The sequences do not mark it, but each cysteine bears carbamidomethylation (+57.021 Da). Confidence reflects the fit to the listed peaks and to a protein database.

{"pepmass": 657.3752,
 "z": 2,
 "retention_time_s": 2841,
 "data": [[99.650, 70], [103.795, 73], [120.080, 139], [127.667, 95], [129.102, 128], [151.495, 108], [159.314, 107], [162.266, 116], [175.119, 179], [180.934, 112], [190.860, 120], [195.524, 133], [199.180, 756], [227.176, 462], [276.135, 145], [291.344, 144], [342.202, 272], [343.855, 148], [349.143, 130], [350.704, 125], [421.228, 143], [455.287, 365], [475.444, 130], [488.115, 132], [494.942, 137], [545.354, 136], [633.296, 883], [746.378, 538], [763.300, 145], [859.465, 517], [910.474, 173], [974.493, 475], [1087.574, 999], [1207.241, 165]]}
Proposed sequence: LILDLISANEGR [0.99]
Precursor mass error: +0.6 ppm
Cleavages seen: 6 of 11
Observed mass: 1312.736 Da
Order not fixed by the main ion series: S7-G11
Fragment ions: 175.119 [y1 +R], 633.296 [y6], 746.378 [y7 +I], 859.465 [y8 +L], 974.493 [y9 +D], 1087.574 [y10 +L], 227.176 [b2 +LI], 455.287 [b4 +LD], 421.228 [y8-H2O++], 199.180 [a2], 342.202 [ILD internal]

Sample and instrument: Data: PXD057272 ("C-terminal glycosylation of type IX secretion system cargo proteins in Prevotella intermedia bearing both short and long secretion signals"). The sample comes from Prevotella intermedia ATCC 25611 = DSM 20706. Recorded for this sample: strain: ATCC 25611; medium: brain-heart infusion and tryptic soy broth with hemin, vitamin K and cysteine; time: 24 h growth. The peptides come from proteins digested with trypsin. Spectrometer: Orbitrap Fusion Lumos.